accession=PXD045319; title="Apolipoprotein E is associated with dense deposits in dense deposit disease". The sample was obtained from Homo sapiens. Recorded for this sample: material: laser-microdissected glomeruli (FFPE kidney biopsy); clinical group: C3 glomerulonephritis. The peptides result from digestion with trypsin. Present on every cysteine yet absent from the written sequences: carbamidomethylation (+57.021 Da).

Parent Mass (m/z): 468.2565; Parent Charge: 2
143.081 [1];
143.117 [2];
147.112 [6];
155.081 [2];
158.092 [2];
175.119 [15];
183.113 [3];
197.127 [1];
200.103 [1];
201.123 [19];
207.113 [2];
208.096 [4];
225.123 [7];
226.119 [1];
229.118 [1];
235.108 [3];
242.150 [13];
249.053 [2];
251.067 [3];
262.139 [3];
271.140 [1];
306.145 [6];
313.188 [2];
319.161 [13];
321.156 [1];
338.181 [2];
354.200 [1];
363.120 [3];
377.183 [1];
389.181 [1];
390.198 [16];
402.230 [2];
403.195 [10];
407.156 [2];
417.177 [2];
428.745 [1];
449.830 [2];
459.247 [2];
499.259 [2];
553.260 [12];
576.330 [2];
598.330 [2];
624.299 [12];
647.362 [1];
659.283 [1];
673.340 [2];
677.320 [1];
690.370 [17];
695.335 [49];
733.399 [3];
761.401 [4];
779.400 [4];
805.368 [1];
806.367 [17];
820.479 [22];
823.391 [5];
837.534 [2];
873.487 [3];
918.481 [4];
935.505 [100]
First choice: DINRVYR (confidence 0.98)
Elemental formula: C40H66N14O12 | Mass error: -0.0 ppm | Cleavages seen: 5 of 6 | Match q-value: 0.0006 | Neutral mass: 934.498 Da | Residues whose order the peaks leave open: N3-R4
Fragment ions: 175.119 y1, 338.181 y2, 354.200 y5(2+), 820.479 y6, 229.118 b2, 499.259 b4, 598.330 b5, 158.092 y1-NH3, 321.156 y2-NH3, 576.330 y4-NH3, 690.370 y5-NH3, 402.230 y6-NH3(2+), 201.123 a2, 459.247 precursor-H2O(2+), 935.505 precursor
Probable co-eluting peptide: LQAAYAGDK (2+, m/z 468.74): 147.112 y1, 242.150 b2, 262.139 y2, 313.188 b3, 319.161 y3, 390.198 y4, 553.260 y5, 624.299 y6, 695.335 y7, 823.391 y8